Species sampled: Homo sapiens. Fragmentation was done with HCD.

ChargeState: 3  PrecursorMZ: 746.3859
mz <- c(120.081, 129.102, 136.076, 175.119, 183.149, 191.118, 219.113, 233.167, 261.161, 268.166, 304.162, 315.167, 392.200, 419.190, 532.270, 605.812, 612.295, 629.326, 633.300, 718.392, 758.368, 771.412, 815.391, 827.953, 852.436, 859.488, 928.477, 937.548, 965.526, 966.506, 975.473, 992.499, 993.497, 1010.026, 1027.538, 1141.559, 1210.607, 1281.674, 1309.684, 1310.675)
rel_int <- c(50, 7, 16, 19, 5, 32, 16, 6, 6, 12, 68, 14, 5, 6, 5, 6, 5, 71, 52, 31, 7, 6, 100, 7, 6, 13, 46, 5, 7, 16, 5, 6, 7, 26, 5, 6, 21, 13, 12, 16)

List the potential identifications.
[Acetyl]-VGPETLGRIMNVIGEPIDER
P(correct): 0.90

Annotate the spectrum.
175.12 → y1
268.17 → a3
304.16 → y2
315.17 → y5^2+
419.19 → y3
532.27 → y4
605.81 → b11^2+
612.30 → y5-17
629.33 → y5
758.37 → y6
771.41 → y13^2+
815.39 → y7
928.48 → y8
937.55 → a9
965.53 → b9
1027.54 → y9
1210.61 → b11
1309.68 → b12